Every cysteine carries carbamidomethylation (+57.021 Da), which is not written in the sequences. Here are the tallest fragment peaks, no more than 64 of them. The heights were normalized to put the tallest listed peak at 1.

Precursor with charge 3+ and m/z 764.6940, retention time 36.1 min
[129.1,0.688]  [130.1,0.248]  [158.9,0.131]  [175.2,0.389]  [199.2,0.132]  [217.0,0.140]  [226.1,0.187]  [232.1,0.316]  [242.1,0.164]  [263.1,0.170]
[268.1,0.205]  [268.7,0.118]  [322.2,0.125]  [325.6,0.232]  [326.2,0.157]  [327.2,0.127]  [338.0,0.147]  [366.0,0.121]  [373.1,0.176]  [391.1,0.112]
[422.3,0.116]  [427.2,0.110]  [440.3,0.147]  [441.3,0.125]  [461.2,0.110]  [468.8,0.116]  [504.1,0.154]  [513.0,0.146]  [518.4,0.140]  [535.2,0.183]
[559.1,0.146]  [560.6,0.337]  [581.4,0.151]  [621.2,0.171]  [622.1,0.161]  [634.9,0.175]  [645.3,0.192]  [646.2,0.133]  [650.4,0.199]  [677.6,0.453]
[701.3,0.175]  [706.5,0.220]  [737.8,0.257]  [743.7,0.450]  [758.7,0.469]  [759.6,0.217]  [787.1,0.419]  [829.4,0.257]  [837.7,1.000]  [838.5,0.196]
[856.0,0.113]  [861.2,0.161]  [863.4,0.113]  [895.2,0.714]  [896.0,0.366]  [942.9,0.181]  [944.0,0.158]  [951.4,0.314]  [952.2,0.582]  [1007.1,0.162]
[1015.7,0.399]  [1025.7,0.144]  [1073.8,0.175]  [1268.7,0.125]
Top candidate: M(ox)DKLDTGSHGDLQLDDGRFR
Assignment confidence: almost certain, 99%
Competing matches: none found
Modified residues: oxidation on M1
Molecular formula: C94H150N30O35S
Monoisotopic mass: 2291.0601 Da
Matched intensity: 36%
Backbone bonds with an ion: 10 of 19
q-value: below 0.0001
Organism: Mycolicibacterium smegmatis
Neutral mass: 2291.060 Da
Assigned peaks: y1+ (175.2), b2+ (263.1), y2+ (322.2), b3-H2O+ (373.1), b3+ (391.1), y3-NH3+ (461.2), y4-NH3+ (518.4), y4+ (535.2), y9++ (560.6), y17+++ or b12-H2O++ (634.9), y5+ (650.4), y18+++ (677.6), y14++ (787.1), y15++ (837.7), y16++ (895.2), y17++ (951.4), y18++ (1015.7)

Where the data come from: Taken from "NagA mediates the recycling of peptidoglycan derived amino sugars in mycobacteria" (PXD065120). Source organism: Mycolicibacterium smegmatis. Sample details: material: whole cells; medium: Middlebrook 7H9; time: mid-exponential phase (OD600 0.8); genotype: nagA deletion mutant. Cleavage enzyme: trypsin. The experiment used Orbitrap Fusion as its mass spectrometer. The fragment scans are low resolution (about ±0.5 m/z).